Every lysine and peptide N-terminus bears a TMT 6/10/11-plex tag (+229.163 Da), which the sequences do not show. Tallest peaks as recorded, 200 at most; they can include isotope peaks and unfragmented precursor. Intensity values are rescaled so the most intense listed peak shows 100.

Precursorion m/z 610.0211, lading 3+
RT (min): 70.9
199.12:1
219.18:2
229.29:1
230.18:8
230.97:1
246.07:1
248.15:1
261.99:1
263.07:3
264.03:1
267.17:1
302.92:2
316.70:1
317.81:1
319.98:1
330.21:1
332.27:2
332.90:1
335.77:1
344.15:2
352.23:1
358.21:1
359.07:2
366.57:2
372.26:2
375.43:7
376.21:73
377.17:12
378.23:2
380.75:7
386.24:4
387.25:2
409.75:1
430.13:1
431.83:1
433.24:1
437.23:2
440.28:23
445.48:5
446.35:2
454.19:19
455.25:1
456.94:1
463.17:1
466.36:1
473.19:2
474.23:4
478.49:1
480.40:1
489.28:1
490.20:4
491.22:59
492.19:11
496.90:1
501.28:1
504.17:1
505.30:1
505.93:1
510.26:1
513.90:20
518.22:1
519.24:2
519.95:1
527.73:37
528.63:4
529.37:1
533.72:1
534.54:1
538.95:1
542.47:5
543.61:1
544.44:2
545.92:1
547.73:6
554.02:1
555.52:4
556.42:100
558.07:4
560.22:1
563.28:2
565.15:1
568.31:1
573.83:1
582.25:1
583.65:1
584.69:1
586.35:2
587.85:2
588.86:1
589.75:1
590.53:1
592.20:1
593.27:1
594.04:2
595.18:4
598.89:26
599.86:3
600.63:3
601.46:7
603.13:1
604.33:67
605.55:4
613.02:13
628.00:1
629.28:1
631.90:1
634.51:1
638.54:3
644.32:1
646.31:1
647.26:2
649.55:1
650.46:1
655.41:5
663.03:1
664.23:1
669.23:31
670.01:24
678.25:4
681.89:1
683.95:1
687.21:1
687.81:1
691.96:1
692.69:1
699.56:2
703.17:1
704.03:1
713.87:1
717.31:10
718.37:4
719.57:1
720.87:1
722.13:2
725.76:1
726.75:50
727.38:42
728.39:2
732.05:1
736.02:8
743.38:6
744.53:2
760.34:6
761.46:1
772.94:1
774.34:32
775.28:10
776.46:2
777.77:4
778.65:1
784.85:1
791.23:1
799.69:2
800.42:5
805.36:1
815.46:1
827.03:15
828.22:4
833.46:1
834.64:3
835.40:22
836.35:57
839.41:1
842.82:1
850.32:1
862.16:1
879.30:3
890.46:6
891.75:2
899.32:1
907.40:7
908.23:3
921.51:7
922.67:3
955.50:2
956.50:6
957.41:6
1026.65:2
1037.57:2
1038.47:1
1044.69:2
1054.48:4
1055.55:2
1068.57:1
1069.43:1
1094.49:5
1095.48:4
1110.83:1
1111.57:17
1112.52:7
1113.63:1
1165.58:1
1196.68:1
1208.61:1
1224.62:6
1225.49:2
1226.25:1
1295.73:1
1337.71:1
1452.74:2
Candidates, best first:
1. RPYNFFGILDK, probability 99%
Modifications: only the fixed ones; Formula: C82[13C]8H136N18[15N]2O20; Calculated monoisotopic mass: 1827.0449 Da; Explained intensity: 54%; Bond coverage: 8 of 10; Source protein: Transmembrane protein 62 (TMEM62, Q0P6H9); Position in protein: 196-206; Residues the ladder does not order: P2-N4
Identified fragments: 376.21 y1, 377.17 y1 M+1, 380.75 b4++, 386.24 b1, 454.19 b5++, 474.23 y2-NH3, 491.22 y2, 492.19 y2 M+1, 527.73 b6++, 556.42 b7++, 604.33 y3, 613.02 b8++, 669.23 b9++, 717.31 y4, 718.37 y4 M+1, 726.75 b10++, 743.38 b4-NH3, 744.53 b4-NH3 M+1, 760.34 b4, 761.46 b4 M+1, 774.34 y5, 775.28 y5 M+1, 907.40 b5, 908.23 b5 M+1, 921.51 y6, 922.67 y6 M+1, 1054.48 b6, 1055.55 b6 M+1, 1094.49 b7-NH3, 1095.48 b7-NH3 M+1, 1111.57 b7, 1112.52 b7 M+1, 1224.62 b8, 1225.49 b8 M+1

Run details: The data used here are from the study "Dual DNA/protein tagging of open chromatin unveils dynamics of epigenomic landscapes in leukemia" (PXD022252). Sample: Homo sapiens. The sample: material: nuclear lysate; extract: streptavidin enrichment of biotin-tagged chromatin proteins. Proteins were cut into peptides with trypsin. Precursors were fragmented using CID; instrument: LTQ Orbitrap. Fragment tolerance: 0.5 m/z.